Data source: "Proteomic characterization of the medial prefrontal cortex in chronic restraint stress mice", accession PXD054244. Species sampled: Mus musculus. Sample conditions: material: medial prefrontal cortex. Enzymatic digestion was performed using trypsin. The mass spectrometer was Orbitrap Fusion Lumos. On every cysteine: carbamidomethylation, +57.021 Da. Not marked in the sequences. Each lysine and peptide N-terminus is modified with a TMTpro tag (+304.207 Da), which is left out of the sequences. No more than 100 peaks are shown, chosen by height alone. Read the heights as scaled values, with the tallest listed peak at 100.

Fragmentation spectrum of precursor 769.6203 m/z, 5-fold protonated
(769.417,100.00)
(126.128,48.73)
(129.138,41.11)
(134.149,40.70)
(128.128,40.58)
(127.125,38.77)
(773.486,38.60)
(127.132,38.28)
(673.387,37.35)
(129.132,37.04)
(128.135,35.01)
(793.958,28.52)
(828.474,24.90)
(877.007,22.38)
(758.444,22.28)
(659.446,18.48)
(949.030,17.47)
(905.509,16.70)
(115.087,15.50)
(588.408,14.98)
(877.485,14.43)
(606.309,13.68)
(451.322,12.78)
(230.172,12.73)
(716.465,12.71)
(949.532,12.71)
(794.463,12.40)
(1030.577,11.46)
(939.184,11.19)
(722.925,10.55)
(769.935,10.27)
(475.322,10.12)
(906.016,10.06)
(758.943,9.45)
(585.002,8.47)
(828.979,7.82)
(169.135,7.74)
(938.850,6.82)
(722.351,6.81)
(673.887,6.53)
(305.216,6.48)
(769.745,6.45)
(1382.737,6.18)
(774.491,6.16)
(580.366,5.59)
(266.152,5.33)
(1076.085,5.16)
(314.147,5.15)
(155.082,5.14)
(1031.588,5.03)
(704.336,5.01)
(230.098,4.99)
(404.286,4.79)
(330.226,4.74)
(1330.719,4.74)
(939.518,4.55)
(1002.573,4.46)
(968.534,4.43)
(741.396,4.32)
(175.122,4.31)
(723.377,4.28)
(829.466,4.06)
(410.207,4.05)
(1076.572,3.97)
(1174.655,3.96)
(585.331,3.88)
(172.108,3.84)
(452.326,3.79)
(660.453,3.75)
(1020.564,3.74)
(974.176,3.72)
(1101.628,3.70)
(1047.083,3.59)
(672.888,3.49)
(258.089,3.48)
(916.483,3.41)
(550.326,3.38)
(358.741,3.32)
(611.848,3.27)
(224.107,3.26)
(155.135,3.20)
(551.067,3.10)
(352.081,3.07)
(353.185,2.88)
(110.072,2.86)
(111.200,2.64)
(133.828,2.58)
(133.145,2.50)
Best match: VALAGGPCPPASGPASGPVSGPPVERPPLATDEK [0.90]
Precursor error: +4.3 ppm
Matched intensity: 61%
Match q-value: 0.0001
Organism: Mus musculus
Observed mass: 3843.065 Da
Residues whose order the peaks leave open: P7-C8, P9-S12, G13-G17, P18-V19, P23-R26, P27-D32
What each peak is: 126.128 (tag reporter); 127.125 (tag reporter); 127.132 (tag reporter); 128.128 (tag reporter); 128.135 (tag reporter); 129.132 (tag reporter); 129.138 (tag reporter); 133.145 (tag reporter); 134.149 (tag reporter); 155.082 (internal GP); 266.152 (internal PPA); 305.216 (tag ion); 353.185 (internal PPAS); 404.286 (b1); 410.207 (internal PPASG); 451.322 (y1); 452.326 (y1 isotope); 475.322 (b2); 580.366 (y2); 585.002 (y13^3); 585.331 (y13^3 isotope); 588.408 (b3); 659.446 (b4); 660.453 (b4 isotope); 716.465 (b5); 773.486 (b6); 774.491 (b6 isotope); 828.474 (y12^2); 828.979 (y12^2 isotope); 877.007 (y13^2); 905.509 (y14^2); 906.016 (y14^2 isotope); 938.850 (y26^3); 939.184 (y26^3 isotope); 939.518 (y26^3 2nd isotope); 949.030 (y15^2); 949.532 (y15^2 isotope); 1002.573 (a8); 1030.577 (b8); 1031.588 (b8 isotope); 1047.083 (y17^2); 1174.655 (y8); 1382.737 (b12)